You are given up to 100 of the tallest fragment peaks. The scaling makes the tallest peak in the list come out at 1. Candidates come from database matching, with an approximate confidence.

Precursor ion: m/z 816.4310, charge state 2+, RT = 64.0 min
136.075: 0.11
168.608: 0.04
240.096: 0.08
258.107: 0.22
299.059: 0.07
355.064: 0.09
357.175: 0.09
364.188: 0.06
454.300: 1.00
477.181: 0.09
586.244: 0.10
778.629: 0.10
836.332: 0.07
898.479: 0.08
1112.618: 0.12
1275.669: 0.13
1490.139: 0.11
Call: QEVYTLSQ(+0.98)IDPPIK - 85%
PTMs: deamidation on Q8; Error: +1.3 ppm; Intensity explained: 74%; Backbone bonds with an ion: 5 of 13; Taxon: Paramecium tetraurelia
Peak labels: 454.30 y4, 258.11 b2, 1275.67 y11, 1112.62 y10, 136.08 imm Y, 357.18 b3, 240.10 b2-H2O, 898.48 y8, 364.19 int. VYT

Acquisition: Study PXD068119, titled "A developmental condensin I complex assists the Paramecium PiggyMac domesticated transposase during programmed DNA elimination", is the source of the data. Sample organism: Paramecium tetraurelia. Proximity-labelled proteins separated in gel; plugs destained, reduced (DTT), alkylated (IAA), trypsin digested, ZipTip desalted; nano-LC C18 98-min gradient on Q Exactive Plus, positive mode, Top20 HCD DDA. Digest: trypsin.